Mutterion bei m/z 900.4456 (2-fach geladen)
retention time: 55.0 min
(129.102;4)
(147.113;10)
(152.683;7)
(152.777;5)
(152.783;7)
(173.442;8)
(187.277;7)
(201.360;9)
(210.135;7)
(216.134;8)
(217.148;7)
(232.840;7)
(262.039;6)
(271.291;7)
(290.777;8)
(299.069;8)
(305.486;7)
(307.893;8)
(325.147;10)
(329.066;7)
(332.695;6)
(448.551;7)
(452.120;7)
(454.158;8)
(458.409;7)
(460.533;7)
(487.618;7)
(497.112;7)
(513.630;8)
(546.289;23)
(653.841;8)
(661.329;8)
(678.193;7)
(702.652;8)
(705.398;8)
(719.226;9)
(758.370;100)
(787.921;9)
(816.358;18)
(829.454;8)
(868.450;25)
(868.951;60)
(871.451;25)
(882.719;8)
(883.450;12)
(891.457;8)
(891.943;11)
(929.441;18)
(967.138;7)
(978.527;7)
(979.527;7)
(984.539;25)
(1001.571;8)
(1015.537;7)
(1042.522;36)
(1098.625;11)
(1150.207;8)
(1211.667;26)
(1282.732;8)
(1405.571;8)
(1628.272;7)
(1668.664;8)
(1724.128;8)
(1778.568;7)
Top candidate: (-17.03)-QDM(+15.99)SKGGIIIPDAAQEK
Confidence in the match: probable, 90%
Calculated mass: 1798.8771 Da; Mass error: -0.3 ppm; Intensity explained: 42%; Cleavages seen: 6 of 16; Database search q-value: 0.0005; Observed mass: 1798.877 Da; Order not fixed by the main ion series: Q1-K5, G6-I8, P11-D12, A13-E16
Fragment matches:
ion	m/z
y1	147.113
y5	546.289
y7	758.370
y8	871.451
y9	984.539
y12	1211.667
b8	816.358
b9	929.441
b10	1042.522
y1-H2O	129.102
b10-CH4SO	978.527
precursor-CH4SO++	868.450
b10-CH4SO M+1	979.527

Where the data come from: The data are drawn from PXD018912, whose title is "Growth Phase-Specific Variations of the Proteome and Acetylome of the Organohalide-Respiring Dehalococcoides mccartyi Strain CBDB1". The material is from Dehalococcoides mccartyi CBDB1. Conditions of this sample: strain: CBDB1; material: cells; medium: carbonate-buffered synthetic medium with acetate, hydrogen and 1,2,3-trichlorobenzene. The protease used was trypsin.